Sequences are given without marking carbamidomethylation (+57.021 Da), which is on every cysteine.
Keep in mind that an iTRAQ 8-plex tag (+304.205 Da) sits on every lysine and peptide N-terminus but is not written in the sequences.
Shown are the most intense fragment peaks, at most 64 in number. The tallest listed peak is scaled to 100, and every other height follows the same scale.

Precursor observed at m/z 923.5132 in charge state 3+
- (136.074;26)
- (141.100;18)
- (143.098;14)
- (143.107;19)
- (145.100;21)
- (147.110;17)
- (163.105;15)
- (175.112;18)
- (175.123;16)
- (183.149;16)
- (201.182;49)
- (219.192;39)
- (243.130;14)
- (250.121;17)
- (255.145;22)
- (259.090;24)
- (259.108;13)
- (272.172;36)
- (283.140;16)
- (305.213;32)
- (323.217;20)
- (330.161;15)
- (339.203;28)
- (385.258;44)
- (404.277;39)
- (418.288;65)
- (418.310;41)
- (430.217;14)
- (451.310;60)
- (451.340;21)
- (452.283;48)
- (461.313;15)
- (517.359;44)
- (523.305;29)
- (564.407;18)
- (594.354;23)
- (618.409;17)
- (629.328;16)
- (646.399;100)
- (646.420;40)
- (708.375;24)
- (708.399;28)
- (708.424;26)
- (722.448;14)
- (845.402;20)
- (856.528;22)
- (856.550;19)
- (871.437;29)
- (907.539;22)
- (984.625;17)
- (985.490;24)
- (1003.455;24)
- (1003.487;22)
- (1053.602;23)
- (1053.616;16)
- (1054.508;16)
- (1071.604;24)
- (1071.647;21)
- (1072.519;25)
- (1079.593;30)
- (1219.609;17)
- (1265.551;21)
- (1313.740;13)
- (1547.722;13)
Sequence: IVEPIQSIEFTQGDGGAGTIK
Confidence in the match: probable
PTMs: only the fixed ones; Explained intensity: 29%; Bonds covered: 11 of 20; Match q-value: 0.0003; From protein: Bet v I/Major latex protein domain-containing protein (Ahy_B04g070186, A0A444ZFJ7); Protein positions: 34-54; Protein's organism: Arachis hypogaea
Identified fragments: 330.161 internal SIE, 418.288 b1, 451.310 y1, 517.359 b2, 564.407 y2, 618.409 a3, 646.399 b3, 708.375 y18 3+, 722.448 y4, 856.550 b5, 907.539 y7, 1053.616 b7-H2O, 1071.647 b7, 1079.593 y9, 1313.740 b9

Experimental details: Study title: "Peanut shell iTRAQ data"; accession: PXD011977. Biological source: Arachis hypogaea. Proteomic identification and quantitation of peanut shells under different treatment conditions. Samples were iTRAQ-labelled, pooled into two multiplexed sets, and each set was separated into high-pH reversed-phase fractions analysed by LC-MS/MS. Experimental condition: run type: fraction series; material: shell; extract: high-pH reversed-phase peptide fraction; itraq channels: mixed treatment conditions. The proteins were cleaved with trypsin. What were the spectra measured on? TripleTOF 5600.